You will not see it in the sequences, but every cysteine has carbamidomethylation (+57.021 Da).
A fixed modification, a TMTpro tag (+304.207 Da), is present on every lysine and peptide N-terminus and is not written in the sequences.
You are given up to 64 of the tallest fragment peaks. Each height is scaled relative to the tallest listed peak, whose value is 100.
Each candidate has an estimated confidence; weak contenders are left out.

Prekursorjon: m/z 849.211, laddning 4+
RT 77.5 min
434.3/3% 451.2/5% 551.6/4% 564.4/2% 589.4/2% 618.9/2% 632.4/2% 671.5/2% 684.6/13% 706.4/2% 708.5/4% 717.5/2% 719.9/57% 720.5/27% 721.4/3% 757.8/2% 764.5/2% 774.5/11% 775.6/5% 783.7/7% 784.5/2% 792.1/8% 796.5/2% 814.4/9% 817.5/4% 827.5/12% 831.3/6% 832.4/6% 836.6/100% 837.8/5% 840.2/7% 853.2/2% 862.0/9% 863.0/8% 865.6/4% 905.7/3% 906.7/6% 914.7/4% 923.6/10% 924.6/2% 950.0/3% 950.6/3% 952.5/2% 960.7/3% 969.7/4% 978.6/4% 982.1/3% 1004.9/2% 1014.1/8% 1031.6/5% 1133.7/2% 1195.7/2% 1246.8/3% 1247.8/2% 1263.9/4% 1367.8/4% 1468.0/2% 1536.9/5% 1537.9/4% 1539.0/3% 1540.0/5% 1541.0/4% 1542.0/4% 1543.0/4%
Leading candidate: SLTSATSTSNIQSSASQPPRPQQGQVK (confidence 0.90)
PTMs: only the fixed ones
Chemical formula: C130[13C]14H243N39[15N]4O50
Theoretical neutral mass: 3392.8145 Da
Matched intensity: 32%
Cleavages seen: 9 of 26
Protein's organism: Homo sapiens
Peak annotations:
  451.2 y1
  719.9 y10²⁺
  827.5 y12²⁺
  906.7 y14²⁺
  950.0 y15²⁺
  1014.1 y16²⁺
  764.5 b5
  865.6 b6
  952.5 b7
  1367.8 b11
  684.6 b11²⁺
  792.1 b13²⁺
  978.6 b17²⁺
  434.3 y1-NH3
  717.5 y4-H2O
  862.0 b15-H2O²⁺

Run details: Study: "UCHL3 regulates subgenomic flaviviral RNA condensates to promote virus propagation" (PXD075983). Sample species: Homo sapiens. Recorded for this sample: strain: HEK293; material: streptavidin pulldown of cell lysate; extract: biotinylated proteins (BASU proximity labelling, streptavidin enrichment); mixed conditions: ZIKV sfRNA-BoxB or control RNA motif, Zika virus or mock infection. enzyme=trypsin. Instrument: Q Exactive HF, CID. Low-resolution MS/MS; allow 0.5 m/z on fragment masses.